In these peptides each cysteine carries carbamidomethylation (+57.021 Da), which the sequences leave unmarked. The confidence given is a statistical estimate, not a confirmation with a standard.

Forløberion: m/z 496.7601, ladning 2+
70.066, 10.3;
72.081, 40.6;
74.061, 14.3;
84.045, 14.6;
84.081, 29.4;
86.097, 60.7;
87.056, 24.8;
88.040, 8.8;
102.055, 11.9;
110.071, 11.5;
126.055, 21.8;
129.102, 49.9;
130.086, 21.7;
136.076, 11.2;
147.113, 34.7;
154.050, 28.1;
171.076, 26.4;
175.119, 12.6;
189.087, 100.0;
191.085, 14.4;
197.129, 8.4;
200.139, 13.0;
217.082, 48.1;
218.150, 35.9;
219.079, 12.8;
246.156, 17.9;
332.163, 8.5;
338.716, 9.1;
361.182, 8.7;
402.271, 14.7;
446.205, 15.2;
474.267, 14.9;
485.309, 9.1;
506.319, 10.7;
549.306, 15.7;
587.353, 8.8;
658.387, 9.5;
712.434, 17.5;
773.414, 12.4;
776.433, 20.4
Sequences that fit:
1) SENLM[Oxidation]AIAK: 99%
PTMs: oxidation on M5
Molecular formula: C41H73N11O15S
Intensity explained: 67%
Bonds covered: 5 of 8
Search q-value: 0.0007
Organism: Acetivibrio thermocellus
Neutral mass: 991.506 Da
Marked peaks: y1 = 147.113 | y2 = 218.150 | y4 = 402.271 | y5 = 549.306 | y7 = 776.433 | b2 = 217.082 | y1-H2O = 129.102 | y1-NH3 = 130.086 | y2-H2O = 200.139 | y5-CH4SO = 485.309 | y7-CH4SO = 712.434 | a2 = 189.087 | int. M[Oxidation]A-CO = 191.085 | int. M[Oxidation]A = 219.079 | int. LM[Oxidation]A = 332.163 | int. NLM[Oxidation]A = 446.205 | E-H2O immonium = 84.045 | K-NH3 immonium = 84.081 | L/I immonium = 86.097 | N immonium = 87.056 | E immonium = 102.055

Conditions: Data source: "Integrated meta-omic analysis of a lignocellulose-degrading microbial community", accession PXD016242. Experimental condition: organism: SEM1b microbial consortium (Ruminiclostridium thermocellum, Coprothermobacter proteolyticus, Methanothermobacter thermautotrophicus and others); material: cells from culture; medium: spruce cellulose medium; time: 23 h. The protein sample was treated with trypsin for digestion. The measurements used Q Exactive as the mass spectrometer and HCD for fragmentation.